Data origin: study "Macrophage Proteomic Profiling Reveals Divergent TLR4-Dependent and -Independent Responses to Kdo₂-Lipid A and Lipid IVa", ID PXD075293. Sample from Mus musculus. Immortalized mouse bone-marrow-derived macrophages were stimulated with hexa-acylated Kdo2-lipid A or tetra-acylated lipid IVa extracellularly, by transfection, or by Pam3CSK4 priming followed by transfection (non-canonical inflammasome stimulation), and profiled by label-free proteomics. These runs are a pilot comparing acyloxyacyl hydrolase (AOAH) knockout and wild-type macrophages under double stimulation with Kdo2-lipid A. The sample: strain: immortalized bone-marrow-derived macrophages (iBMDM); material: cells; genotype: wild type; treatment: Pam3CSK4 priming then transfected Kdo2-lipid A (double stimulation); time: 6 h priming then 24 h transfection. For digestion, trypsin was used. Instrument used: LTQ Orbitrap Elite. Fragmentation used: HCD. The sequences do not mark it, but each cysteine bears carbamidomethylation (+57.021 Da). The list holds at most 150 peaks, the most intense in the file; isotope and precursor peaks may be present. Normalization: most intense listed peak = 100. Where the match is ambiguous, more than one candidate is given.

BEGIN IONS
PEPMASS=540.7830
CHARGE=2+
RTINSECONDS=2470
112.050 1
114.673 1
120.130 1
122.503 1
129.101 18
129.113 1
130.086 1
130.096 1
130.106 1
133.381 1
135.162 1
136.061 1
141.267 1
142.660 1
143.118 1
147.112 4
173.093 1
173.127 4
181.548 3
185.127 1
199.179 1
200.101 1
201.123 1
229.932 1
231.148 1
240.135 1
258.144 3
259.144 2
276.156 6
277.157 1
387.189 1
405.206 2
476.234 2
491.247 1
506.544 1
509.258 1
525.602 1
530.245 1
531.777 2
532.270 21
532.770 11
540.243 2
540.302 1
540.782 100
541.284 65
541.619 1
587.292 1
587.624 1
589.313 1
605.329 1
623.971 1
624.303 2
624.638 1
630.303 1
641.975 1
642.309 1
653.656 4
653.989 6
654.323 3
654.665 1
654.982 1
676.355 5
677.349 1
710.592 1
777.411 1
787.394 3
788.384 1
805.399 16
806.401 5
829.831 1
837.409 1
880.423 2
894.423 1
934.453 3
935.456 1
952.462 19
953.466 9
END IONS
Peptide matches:
* KFESLAEEK (confidence 0.99)
PTMs: none; Chemical formula: C48H77N11O17; Error: +1.4 ppm; Intensity explained: 86%; Backbone bonds with an ion: 7 of 8; Neutral mass: 1079.551 Da; Specificity: one end was not made by the enzyme
Assigned peaks:
ion	m/z
y1-H2O	129.10
y1-NH3	130.09
y1	147.11
int. SL-CO	173.13
int. LA	185.13
int. SL	201.12
y2-H2O	258.14
b2-NH3	259.14
y2	276.16
y2+i	277.16
y3-H2O	387.19
b3	405.21
y4	476.23
prec-H2O^2	531.78
prec-NH3^2	532.27
prec-NH3^2+i	532.77
prec^2	540.78
prec^2+i	541.28
y5	589.31
b5	605.33
b6	676.36
a7	777.41
b7-H2O	787.39
b7-NH3	788.38
b7	805.40
b7+i	806.40
b8	934.45
b8+i	935.46
y8	952.46
y8+i	953.47